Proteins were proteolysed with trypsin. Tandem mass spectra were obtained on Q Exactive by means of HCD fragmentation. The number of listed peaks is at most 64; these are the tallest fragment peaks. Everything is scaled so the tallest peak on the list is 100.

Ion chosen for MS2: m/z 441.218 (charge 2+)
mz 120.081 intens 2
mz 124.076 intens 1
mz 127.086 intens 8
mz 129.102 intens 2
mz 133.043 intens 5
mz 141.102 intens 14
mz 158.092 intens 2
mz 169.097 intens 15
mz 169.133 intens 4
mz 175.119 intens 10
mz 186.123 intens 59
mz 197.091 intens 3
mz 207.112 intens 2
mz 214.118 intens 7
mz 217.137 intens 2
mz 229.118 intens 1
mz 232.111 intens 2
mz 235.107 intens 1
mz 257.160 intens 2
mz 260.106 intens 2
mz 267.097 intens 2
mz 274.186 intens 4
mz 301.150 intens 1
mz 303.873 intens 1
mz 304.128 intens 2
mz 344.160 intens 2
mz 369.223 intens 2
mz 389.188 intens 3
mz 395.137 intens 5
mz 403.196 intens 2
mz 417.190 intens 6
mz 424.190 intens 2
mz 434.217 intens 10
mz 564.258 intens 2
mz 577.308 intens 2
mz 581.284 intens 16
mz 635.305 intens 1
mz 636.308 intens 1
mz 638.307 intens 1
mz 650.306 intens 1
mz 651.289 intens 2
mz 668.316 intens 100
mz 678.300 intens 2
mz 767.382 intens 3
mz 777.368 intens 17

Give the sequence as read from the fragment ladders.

Neutral precursor mass: 880.421 Da, from m/z 441.218 at charge 2+.

y ions read from the C-terminal end; the starting point is water plus a proton (19.018):
y1 175.119: +156.101 = R
y2 274.186: +99.067 = V
y3 434.217: +160.031 = C(+57.02)
y4 581.284: +147.067 = F
y5 668.316: +87.032 = S
y6 767.382: +99.066 = V
Between the last y ion and the whole peptide (MH+): 114.05 = N

Beginning at a proton (1.007), read the b ions from the N-terminus:
b2 214.118: +213.111 = possibly G + R, or N + V
b3 301.150: +87.032 = S

The match is the peptide NVSFC(cam)VR. Its calculated mass is 880.423 Da.

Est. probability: 99%
Peak identities: 120.081 is Imm-F, 133.043 is Imm-C(cam), 158.092 is y1-NH3, 175.119 is y1, 186.123 is a2, 197.091 is b2-NH3, 207.112 is internal-SF-CO, 214.118 is b2, 232.111 is internal-C(cam)V-CO, 235.107 is internal-SF, 257.160 is y2-NH3, 260.106 is internal-C(cam)V, 274.186 is y2, 301.150 is b3, 395.137 is internal-SFC(cam), 417.190 is y3-NH3, 434.217 is y3, 564.258 is y4-NH3, 581.284 is y4, 650.306 is y5-H2O, 651.289 is y5-NH3, 668.316 is y5, 767.382 is y6